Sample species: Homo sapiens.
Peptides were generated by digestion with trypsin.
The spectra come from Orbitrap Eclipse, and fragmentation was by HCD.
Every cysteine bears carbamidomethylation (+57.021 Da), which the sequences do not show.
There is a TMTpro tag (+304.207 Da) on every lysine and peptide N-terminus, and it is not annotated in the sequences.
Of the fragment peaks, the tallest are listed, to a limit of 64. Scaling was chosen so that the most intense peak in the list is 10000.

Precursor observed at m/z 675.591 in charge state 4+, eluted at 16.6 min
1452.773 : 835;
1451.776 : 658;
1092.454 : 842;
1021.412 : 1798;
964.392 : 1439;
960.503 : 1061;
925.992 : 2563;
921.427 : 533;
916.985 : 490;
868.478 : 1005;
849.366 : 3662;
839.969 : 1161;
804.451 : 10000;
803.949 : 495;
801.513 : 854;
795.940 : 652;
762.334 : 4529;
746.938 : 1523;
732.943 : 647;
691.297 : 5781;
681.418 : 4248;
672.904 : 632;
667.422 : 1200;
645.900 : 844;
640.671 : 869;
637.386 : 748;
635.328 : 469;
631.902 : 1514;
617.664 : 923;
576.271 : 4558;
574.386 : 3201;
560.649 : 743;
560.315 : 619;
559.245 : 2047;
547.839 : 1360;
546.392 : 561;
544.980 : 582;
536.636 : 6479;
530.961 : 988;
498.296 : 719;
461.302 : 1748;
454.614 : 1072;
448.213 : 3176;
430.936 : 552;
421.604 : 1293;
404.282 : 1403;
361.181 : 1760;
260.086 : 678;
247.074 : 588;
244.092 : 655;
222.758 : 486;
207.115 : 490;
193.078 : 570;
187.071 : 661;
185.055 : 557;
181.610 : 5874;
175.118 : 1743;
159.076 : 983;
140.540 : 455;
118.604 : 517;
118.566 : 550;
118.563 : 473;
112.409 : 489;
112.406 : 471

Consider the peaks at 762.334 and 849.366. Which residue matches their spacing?
The spacing of 87.032 matches serine (S), whose residue mass is 87.032.

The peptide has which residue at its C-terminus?
R (arginine).

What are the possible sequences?
  VGLLNHRPVAMDAGDSADQSGER	0.99

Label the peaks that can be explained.
159.076: int SA
175.118: y1
187.071: int DA
244.092: int DQ
247.074: int MD
260.086: int GDS
361.181: y3
404.282: b1
430.936: b9^3
448.213: y4
454.614: b10^3
461.302: b2
498.296: b11^3
536.636: b12^3
546.392: a3
547.839: b7^2
559.245: y5-17
560.315: b13^3
560.649: b13^3 13C
574.386: b3
576.271: y5
617.664: b15^3
637.386: b9-17^2
645.900: b9^2
672.904: b10-17^2
681.418: b10^2
691.297: y6
746.938: b11^2
762.334: y7
795.940: b12-17^2
801.513: b5
804.451: b12^2
839.969: b13^2
849.366: y8
868.478: b14^2
916.985: b15-18^2
925.992: b15^2
960.503: b16-18^2
964.392: y9
1021.412: y10
1092.454: y11

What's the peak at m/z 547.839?
The ion b7^2 gives the peak at m/z 547.839; it corresponds to the first 7 residues (VGLLNHR), charge 2+.